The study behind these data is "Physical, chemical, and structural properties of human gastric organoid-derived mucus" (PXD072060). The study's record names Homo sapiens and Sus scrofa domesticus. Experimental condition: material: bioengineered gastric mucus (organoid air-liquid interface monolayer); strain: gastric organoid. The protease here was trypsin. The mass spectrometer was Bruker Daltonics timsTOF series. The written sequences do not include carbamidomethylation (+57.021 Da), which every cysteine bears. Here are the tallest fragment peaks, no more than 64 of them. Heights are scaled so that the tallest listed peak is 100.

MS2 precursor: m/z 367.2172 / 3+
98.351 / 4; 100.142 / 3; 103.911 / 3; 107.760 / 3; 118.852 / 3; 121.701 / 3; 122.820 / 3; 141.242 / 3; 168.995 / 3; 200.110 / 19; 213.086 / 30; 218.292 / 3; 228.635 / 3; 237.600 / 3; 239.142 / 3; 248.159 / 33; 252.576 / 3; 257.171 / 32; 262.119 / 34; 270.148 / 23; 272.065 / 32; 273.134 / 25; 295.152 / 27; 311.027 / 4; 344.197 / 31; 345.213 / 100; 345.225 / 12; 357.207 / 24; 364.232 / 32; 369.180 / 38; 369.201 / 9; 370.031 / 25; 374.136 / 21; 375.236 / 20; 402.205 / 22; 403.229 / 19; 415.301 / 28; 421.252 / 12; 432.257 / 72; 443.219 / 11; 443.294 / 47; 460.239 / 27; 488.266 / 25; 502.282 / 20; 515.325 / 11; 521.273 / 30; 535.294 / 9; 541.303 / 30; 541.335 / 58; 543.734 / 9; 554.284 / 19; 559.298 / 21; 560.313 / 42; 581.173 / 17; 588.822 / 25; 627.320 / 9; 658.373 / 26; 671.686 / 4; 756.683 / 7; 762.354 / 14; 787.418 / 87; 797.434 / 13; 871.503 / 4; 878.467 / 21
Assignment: IAKEVVDPTK, confident, 99%
Monoisotopic mass: 1098.6285 Da; Error: +1.2 ppm; Matched intensity: 29%; Bonds covered: 6 of 9; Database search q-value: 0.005; Protein: Alpha-2-HS-glycoprotein (AHSG, P12763); Residues: 209-218; Protein's organism: Bos taurus; Precursor neutral mass: 1098.630 Da; Specificity: one end was not made by the enzyme
Fragment matches:
248.159 → y2+
345.213 → y3+
443.219 → y4-NH3+
460.239 → y4+
541.303 → y5-H2O+
541.335 → b5+
559.298 → y5+
658.373 → y6+
787.418 → y7+